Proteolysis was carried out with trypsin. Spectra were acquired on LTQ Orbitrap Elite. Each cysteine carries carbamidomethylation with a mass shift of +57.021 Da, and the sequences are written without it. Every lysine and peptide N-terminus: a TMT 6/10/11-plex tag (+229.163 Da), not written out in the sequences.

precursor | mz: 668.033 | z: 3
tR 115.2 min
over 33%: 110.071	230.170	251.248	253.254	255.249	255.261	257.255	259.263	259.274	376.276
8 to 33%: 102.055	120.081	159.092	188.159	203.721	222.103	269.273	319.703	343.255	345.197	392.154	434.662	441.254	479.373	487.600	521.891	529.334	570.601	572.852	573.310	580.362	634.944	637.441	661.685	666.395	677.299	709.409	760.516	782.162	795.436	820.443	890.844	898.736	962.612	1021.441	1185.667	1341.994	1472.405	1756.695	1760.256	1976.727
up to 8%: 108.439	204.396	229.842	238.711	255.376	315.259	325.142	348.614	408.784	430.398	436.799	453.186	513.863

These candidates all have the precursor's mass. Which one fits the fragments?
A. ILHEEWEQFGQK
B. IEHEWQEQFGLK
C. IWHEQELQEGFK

(C)
Matching b and y ions: 2 for A, 2 for B and 7 for C.

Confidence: 99%
What each peak is: immonium E = 102.06; immonium H = 110.07; immonium F = 120.08; immonium W = 159.09; intact tag = 230.17; a1 = 315.26; b1 = 343.26; y1 = 376.28; int WHE = 453.19; b2 = 529.33; y3 = 580.36; b3 = 666.40; y4 = 709.41; b4 = 795.44; y5-NH3 = 820.44